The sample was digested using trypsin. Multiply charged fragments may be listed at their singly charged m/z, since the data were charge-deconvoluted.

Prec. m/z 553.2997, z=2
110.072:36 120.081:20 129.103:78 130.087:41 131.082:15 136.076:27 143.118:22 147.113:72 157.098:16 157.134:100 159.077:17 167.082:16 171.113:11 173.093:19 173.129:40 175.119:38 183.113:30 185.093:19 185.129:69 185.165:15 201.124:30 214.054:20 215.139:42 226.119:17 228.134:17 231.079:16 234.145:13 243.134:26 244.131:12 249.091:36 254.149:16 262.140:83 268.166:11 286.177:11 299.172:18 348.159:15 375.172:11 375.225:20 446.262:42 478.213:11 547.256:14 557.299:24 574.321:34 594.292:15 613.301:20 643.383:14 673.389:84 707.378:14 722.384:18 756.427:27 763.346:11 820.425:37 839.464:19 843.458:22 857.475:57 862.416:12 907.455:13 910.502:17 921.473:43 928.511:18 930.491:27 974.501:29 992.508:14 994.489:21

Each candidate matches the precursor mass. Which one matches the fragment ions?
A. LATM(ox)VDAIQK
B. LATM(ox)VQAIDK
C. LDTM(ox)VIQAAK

B, which is LATM(ox)VQAIDK. Number of matched b and y ions: 8 for A, 11 for B and 2 for C.

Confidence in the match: very high, 99%
Peak labels:
157.134: a2+
673.389: y6+
262.140: y2+
129.103: y1-H2O+
147.113: y1+
185.129: b2+
857.475: y8-CH4SO+
921.473: y8+
446.262: y4+
130.087: y1-NH3+
820.425: y7+
249.091: int TM(ox)
574.321: y5+
974.501: y9-H2O+
756.427: y7-CH4SO+
557.299: y5-NH3+
375.225: y3+
173.093: int AT
928.511: y9-CH4SO+
299.172: int VQA
228.134: int VQ
231.079: int TM(ox)-H2O
348.159: int TM(ox)V
992.508: y9+
244.131: y2-H2O+
375.172: int M(ox)VQ
286.177: b3+
268.166: b3-H2O+